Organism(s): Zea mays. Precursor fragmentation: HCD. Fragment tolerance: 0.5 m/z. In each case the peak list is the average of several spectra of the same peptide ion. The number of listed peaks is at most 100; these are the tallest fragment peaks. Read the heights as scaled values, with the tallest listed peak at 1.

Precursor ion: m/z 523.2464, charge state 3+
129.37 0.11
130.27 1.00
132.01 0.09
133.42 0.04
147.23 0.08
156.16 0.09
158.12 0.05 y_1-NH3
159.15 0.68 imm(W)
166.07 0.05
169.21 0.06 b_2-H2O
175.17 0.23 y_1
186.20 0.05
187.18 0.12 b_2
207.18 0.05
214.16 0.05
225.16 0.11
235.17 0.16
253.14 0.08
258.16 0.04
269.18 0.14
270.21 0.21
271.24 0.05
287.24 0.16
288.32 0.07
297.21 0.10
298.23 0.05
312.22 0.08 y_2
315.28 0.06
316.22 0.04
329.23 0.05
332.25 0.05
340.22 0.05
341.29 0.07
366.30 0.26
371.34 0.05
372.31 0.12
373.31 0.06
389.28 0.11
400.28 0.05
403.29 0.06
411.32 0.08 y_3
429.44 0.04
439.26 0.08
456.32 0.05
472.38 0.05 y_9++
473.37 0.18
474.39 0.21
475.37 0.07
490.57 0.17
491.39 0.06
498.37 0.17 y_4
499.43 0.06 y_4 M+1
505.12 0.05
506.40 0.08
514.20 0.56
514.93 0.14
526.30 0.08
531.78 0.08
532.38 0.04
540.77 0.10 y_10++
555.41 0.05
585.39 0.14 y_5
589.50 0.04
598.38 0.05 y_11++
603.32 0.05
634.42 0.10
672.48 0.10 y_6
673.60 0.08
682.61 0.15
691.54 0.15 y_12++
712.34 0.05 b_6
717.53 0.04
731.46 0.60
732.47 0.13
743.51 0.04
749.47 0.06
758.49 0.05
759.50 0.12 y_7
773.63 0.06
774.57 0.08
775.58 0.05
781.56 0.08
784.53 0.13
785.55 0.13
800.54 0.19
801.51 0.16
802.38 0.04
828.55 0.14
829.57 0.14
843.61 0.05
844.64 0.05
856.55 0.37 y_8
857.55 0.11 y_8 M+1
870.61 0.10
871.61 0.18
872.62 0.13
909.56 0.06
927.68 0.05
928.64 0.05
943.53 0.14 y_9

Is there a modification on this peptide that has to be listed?
Negative.

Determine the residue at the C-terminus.
Arginine (R).

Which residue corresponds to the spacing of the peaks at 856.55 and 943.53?
The gap amounts to 86.98; the matching residue is serine (S) at residue mass 87.03.

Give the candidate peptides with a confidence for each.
{"SVWDHSPSSSSVHR": 0.99}

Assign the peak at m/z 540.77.
mz=540.77; ion=y_10++; description=the last 10 residues (HSPSSSSVHR), charge 2+

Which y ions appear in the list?
y1, y2, y3, y4, y5, y6, y7, y8, y9, y10, y11 and y12.

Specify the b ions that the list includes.
b2 and b6.